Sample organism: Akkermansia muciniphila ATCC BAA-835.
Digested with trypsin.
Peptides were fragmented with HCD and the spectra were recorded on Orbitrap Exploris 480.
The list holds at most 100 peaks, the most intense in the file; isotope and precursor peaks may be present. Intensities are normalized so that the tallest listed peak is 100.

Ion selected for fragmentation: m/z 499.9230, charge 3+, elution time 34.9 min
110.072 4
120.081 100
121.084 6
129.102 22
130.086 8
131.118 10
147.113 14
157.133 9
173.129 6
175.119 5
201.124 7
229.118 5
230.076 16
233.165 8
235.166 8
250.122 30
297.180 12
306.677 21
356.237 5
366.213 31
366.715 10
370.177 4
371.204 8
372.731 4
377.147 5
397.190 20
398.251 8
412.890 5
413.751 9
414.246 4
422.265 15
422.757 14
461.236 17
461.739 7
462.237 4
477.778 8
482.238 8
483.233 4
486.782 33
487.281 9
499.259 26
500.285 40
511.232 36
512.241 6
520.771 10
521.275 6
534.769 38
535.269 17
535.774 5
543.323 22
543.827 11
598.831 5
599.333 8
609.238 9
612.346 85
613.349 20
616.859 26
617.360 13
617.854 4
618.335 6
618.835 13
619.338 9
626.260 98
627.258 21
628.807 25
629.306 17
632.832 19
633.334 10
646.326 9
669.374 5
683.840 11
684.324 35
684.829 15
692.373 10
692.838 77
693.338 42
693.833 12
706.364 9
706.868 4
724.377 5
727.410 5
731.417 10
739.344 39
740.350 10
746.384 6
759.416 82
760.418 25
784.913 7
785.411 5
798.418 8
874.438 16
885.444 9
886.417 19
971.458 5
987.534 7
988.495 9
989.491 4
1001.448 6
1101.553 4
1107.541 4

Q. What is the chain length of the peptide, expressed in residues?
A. The peptide is 12 residues long.

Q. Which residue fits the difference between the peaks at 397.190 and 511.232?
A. The separation is 114.042, consistent with asparagine (N) at residue mass 114.043.

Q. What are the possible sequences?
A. LQRVDFLDNFCK
Match probability: 99%

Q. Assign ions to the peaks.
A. 120.081 imm F | 121.084 imm F isotope | 129.102 y1-18 | 130.086 y1-17 | 147.113 y1 | 201.124 int(LD-28) | 229.118 int(LD) | 230.076 int(DN) | 250.122 y2 | 306.677 b5^2+ | 370.177 y6^2+ | 371.204 b6-18^2+ | 377.147 int(DNF) | 397.190 y3 | 398.251 b3 | 499.259 int(QRVD) | 511.232 y4 | 609.238 y5-17 | 612.346 b5 | 613.349 b5 isotope | 626.260 y5 | 627.258 y5 isotope | 628.807 y10^2+ | 629.306 y10^2+ isotope | 684.324 y11-17^2+ | 684.829 y11-17^2+ isotope | 692.838 y11^2+ | 693.338 y11^2+ isotope | 693.833 y11^2+ 2nd isotope | 731.417 a6 | 739.344 y6 | 740.350 y6 isotope | 759.416 b6 | 760.418 b6 isotope | 886.417 y7 | 987.534 b8 | 1001.448 y8

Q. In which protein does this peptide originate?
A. Diadenylate cyclase (dacA, B2UNC7), residues 133 to 144.

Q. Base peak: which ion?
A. m/z 120.081: imm F, the immonium ion of phenylalanine.

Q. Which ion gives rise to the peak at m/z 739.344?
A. m/z 739.344 is y6: the last 6 residues (LDNFCK), charge 1+.